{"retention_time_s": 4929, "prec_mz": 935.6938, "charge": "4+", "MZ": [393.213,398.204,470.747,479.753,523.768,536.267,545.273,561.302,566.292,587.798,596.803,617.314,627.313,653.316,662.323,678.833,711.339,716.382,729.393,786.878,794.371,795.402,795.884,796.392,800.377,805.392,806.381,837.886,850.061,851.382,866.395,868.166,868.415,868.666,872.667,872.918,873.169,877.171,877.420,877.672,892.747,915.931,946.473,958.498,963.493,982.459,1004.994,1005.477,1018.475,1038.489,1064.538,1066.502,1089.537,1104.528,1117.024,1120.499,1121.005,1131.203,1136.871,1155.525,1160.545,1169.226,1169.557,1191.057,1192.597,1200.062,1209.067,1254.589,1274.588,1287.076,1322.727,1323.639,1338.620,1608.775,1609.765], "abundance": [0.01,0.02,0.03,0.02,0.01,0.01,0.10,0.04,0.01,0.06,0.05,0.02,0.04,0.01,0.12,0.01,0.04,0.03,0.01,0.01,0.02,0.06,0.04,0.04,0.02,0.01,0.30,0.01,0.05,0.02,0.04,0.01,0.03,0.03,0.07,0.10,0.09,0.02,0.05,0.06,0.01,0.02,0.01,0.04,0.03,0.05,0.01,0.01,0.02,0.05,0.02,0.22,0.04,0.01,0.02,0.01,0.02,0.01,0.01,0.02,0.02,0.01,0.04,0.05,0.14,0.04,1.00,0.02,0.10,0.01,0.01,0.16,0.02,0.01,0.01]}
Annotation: 837.886 y13^2, 866.395 y14^2, 915.931 y15^2, 1066.502 y18^2, 711.339 y18^3, 1117.024 y19^2, 1160.545 y20^2, 1209.067 y21^2, 806.381 y21^3, 1274.588 y22^2, 850.061 y22^3, 1338.620 y23^2, 892.747 y23^3, 982.459 y26^3, 1038.489 y28^3, 1104.528 y30^3, 1136.871 y31^3, 1169.226 y32^3, 877.171 y32^4, 627.313 b6, 795.402 b8, 963.493 b10, 1064.538 b11, 1192.597 b12, 1323.639 b13, 1608.775 b16, 1200.062 y21-18^2, 393.213 int PPPT, 398.204 int PATQ, 561.302 int PPPTPA, 566.292 int PAPATQ, 877.420 y32^4 isotope, 877.672 y32^4 2nd isotope, 1169.557 y32^3 isotope, 1609.765 b16 isotope
Leading candidate: YAPPPTPAPATQMPSTPGFVGYNPYSHLAYNNYR, 0.90
Molecular formula: C173H243N43O49S | Precursor error: -2.8 ppm | Share of listed intensity explained: 68% | Bond coverage: 15 of 33 | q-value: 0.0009 | Protein match: SWI/SNF-related matrix-associated actin-dependent regulator of chromatin subfamily E member 1 (Smarce1, O54941) | Location: 7-40 | Protein's organism: Mus musculus | Observed mass: 3738.746 Da | Termini: one end was not made by the enzyme

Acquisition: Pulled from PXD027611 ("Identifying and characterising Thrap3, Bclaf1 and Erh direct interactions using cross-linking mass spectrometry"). Sample: Mus musculus. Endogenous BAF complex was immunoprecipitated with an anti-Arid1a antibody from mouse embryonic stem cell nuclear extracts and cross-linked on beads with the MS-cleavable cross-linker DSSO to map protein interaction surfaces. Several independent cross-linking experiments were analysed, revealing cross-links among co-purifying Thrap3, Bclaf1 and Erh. Experimental condition: strain: mouse embryonic stem cells; material: nuclear extract; treatment: DSSO cross-linking; extract: anti-ARID1A immunoprecipitation, high-pH reversed-phase fractionated. Digestion of the proteins employed trypsin. Acquired on Orbitrap Fusion Lumos with CID.